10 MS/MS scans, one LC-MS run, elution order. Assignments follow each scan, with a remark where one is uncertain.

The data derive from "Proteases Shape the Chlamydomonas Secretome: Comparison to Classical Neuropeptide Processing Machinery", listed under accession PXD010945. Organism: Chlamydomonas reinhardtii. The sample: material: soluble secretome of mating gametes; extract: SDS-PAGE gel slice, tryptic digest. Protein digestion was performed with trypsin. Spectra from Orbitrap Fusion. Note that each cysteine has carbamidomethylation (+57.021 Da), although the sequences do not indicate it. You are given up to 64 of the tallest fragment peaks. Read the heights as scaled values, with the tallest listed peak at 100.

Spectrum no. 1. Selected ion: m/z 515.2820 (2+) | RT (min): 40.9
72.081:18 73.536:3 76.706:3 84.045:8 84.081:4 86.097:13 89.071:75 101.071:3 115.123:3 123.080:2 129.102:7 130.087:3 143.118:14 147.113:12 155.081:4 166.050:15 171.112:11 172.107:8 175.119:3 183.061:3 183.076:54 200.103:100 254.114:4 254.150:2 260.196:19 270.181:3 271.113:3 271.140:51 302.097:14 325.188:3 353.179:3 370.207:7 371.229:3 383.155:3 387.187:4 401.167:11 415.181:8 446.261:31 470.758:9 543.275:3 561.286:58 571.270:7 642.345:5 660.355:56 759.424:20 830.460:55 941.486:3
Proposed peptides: no confident match

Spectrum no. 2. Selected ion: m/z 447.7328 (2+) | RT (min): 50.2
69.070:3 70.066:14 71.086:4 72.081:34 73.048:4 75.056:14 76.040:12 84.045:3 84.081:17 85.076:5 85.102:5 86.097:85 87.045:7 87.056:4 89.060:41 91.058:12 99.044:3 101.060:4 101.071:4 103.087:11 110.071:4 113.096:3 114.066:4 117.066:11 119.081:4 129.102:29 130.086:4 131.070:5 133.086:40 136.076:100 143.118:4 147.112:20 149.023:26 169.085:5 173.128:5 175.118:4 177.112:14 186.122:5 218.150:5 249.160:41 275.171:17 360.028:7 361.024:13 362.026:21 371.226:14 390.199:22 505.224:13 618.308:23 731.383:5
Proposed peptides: no peptide assigned

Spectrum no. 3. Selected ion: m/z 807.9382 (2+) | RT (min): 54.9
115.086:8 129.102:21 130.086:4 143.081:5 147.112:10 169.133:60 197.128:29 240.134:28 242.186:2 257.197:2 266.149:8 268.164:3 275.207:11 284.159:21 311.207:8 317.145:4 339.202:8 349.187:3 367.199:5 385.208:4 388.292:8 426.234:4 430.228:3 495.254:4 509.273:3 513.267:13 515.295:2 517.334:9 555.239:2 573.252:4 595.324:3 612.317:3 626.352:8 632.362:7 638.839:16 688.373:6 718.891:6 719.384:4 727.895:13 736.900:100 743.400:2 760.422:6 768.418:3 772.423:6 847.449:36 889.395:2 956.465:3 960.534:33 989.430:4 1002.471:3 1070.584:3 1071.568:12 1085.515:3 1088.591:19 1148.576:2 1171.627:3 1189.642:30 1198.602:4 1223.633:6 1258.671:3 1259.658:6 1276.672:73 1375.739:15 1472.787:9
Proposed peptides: unknown

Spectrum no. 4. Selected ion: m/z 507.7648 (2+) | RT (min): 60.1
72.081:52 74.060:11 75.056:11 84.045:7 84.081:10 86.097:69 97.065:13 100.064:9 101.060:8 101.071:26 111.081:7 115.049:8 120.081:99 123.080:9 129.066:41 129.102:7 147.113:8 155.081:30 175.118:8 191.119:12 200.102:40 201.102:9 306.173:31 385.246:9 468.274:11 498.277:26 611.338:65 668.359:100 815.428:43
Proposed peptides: unassigned

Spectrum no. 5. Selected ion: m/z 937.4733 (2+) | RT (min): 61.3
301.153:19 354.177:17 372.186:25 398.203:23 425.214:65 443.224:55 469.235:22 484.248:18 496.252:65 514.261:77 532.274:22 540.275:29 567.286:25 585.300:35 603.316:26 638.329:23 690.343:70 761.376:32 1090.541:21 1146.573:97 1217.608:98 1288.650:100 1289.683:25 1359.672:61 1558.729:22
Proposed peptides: none found
A peptide near this m/z would explain some peaks: AAATGAAAAAGSQLASAQEAGK/2 at m/z 936.97, with b(5) 372.186, b(6) 443.224, b(7) 514.261, y(5) 532.274, b(8) 585.300, y(7) 690.343, y(8) 761.376, y(12) 1146.573, y(13) 1217.608, y(14) 1288.650

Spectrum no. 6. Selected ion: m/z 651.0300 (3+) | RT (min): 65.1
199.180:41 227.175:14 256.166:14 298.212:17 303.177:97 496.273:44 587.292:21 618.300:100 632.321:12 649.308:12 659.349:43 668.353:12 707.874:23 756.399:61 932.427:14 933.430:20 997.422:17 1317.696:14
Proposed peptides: {"LLAAAPPPPAAAATAAGHSPAK": "60%", "none of these": "40%"}
Fragment annotation:
199.180 41 a(2)
227.175 14 b(2)
256.166 14 int(LAA)
298.212 17 b(3)
303.177 97 n/a
496.273 44 n/a
587.292 21 n/a
618.300 100 n/a
632.321 12 n/a
649.308 12 n/a
659.349 43 y(15) 2+
668.353 12 n/a
707.874 23 y(16) 2+
756.399 61 y(17) 2+
932.427 14 n/a
933.430 20 n/a
997.422 17 n/a
1317.696 14 y(15)

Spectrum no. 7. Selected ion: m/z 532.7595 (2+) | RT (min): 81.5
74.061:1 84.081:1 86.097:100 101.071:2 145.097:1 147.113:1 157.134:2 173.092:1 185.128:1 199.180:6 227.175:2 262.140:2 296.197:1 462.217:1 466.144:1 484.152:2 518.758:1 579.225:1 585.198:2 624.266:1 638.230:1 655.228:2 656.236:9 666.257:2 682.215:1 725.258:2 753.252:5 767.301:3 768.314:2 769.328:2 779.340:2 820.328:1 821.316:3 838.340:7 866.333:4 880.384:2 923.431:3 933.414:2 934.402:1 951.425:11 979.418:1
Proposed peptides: unknown

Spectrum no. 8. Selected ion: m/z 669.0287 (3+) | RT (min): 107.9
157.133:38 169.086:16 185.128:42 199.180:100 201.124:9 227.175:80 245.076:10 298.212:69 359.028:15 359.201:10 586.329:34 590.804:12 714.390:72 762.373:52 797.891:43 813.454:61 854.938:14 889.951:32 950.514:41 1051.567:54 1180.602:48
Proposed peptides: no peptide assigned

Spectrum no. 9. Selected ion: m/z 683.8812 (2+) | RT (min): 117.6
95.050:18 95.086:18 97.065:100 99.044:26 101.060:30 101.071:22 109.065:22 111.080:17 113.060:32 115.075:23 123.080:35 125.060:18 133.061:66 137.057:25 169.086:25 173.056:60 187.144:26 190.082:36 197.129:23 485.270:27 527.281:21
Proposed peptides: unassigned

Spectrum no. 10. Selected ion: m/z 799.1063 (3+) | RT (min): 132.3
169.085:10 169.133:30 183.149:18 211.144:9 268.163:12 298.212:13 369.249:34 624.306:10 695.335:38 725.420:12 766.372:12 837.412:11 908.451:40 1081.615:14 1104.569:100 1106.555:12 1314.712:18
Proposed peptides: {"LALALGDALNQPLPVAAAANESFK via the M+1 peak": "90%"}
Calculated monoisotopic mass: 2393.2955 Da
Fragment annotation:
169.085 10 n/a
169.133 30 n/a
183.149 18 int(PL-CO)
211.144 9 int(PL)
268.163 12 int(PVA)
298.212 13 b(3)
369.249 34 b(4)
624.306 10 y(5)
695.335 38 y(6)
725.420 12 b(8)
766.372 12 y(7)
837.412 11 y(8)
908.451 40 y(9)
1081.615 14 n/a
1104.569 100 y(11)
1106.555 12 n/a
1314.712 18 y(13)